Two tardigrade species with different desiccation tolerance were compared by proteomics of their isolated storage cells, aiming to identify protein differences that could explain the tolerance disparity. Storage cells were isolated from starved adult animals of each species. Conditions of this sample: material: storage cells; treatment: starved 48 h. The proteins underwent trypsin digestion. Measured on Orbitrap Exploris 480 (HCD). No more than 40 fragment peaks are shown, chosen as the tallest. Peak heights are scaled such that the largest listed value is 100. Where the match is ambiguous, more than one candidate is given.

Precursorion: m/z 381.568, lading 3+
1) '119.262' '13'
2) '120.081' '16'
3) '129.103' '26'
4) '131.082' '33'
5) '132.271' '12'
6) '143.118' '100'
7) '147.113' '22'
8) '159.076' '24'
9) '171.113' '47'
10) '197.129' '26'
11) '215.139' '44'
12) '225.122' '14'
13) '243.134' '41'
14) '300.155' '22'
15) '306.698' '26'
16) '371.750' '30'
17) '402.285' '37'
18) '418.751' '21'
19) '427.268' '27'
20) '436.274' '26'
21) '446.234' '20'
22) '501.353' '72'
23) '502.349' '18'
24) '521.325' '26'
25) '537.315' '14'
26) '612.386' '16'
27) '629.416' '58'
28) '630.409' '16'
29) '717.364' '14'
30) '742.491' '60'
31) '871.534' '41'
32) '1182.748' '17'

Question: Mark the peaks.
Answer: y1-H2O at 129.103, a2 at 131.082, int GI-CO at 143.118, y1 at 147.113, b2 at 159.076, int GI at 171.113, int IE-CO at 215.139, int IE-H2O at 225.122, int IE at 243.134, int GIE at 300.155, y5-NH3^2+ at 306.698, y6^2+ at 371.750, y3 at 402.285, y7-H2O^2+ at 427.268, y7^2+ at 436.274, y4 at 501.353, y9^2+ at 521.325, y5-NH3 at 612.386, y5 at 629.416, y6 at 742.491, y7 at 871.534

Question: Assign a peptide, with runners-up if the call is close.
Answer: TGIELQVVRK - almost certain, 99%

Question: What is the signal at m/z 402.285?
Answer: m/z 402.285 = y3; the last 3 residues (VRK), charge 1+.

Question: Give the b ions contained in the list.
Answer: b2.

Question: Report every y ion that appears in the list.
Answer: y1, y3, y4, y5, y6, y7 and y9.